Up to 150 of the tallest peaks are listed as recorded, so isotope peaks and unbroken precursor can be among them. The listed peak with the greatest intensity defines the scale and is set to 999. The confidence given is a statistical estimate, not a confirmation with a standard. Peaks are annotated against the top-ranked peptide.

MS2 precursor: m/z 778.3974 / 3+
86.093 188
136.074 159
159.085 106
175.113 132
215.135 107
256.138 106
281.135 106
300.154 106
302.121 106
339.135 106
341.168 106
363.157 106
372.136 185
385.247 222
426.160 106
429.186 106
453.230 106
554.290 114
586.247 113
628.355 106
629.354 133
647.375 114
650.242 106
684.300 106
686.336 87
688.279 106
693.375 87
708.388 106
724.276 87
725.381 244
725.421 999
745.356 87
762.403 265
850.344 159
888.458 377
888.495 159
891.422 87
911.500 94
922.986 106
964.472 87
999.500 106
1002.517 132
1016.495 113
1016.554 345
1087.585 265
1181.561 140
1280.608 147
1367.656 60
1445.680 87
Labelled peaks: y6 (725.421) | y7 (888.458) | y9 (1087.585) | b7 (762.403) | b4 (385.247) | int. PC[Carbamidomethyl]N (372.136) | Imm-Y (136.074) | b6-H2O (629.354) | b6 (647.375) | b2 (215.135) | y5 (628.355) | y6-NH3 (708.388) | y8-NH3 (999.500) | b13 (1445.680)
Leading candidate: ITIGVYDPC[Carbamidomethyl]NLAQYPGWPLR (0.90)
Molecular formula: C108H161N27O29S; Calculated monoisotopic mass: 2332.1674 Da; Error: +1.3 ppm; Source protein: Ubiquitin-like modifier-activating enzyme ATG7 (ATG7, O95352); Species: Homo sapiens; Residues the ladder does not order: I1-T2, I3-G4, V5-Y6, P8-L11, A12-Q13, G16-R20

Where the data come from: Sample species: Homo sapiens. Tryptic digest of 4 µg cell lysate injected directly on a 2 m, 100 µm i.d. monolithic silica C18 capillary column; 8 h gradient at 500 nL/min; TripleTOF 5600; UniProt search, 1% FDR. Protease: trypsin. Tandem mass spectra were obtained on TripleTOF 5600.